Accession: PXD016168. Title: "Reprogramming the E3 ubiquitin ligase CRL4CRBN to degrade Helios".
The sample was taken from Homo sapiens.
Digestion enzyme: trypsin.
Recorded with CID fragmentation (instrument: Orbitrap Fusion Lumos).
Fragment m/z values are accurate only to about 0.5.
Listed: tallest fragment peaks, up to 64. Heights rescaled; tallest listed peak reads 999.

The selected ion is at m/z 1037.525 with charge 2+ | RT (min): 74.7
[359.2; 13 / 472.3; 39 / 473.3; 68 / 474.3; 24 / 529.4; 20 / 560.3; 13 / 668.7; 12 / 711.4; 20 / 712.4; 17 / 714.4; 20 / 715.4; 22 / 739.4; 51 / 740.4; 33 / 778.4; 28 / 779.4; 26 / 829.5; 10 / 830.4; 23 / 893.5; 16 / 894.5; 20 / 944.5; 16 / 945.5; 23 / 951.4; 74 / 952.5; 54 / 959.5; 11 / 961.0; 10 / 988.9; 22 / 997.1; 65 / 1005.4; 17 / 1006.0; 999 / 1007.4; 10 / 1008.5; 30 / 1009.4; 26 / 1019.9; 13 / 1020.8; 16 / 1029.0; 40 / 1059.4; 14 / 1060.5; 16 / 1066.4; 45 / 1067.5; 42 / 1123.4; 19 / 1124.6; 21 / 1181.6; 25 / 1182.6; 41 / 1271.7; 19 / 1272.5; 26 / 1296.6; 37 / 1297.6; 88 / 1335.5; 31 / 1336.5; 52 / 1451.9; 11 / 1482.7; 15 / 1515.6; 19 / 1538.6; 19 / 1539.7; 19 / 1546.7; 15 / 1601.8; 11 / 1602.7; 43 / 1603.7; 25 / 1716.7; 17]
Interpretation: (tmt)-ELGPLPDDDDM(ox)ASPK(tmt)
Match confidence: 99%
Modifications: a TMT 6/10/11-plex tag on the N-terminus, oxidation on M11 and a TMT 6/10/11-plex tag on K15; Theoretical neutral mass: 2073.0342 Da; Explained intensity: 23%; Source protein: Protein polybromo-1 (PBRM1, Q86U86); Taxon: Homo sapiens; Measured neutral mass: 2073.035 Da; Order not fixed by the main ion series: E1-L2, G3-L5, P6-D7, M11-A12, P14-K15
Identified fragments:
472.3 → b2
473.3 → y2
474.3 → y2 13C
560.3 → y3
739.4 → b5
778.4 → y5
893.5 → y6
951.4 → b7
952.5 → b7 13C
1008.5 → y7
1066.4 → b8
1181.6 → b9
1296.6 → b10
1335.5 → y10
1602.7 → y13
1603.7 → y13 13C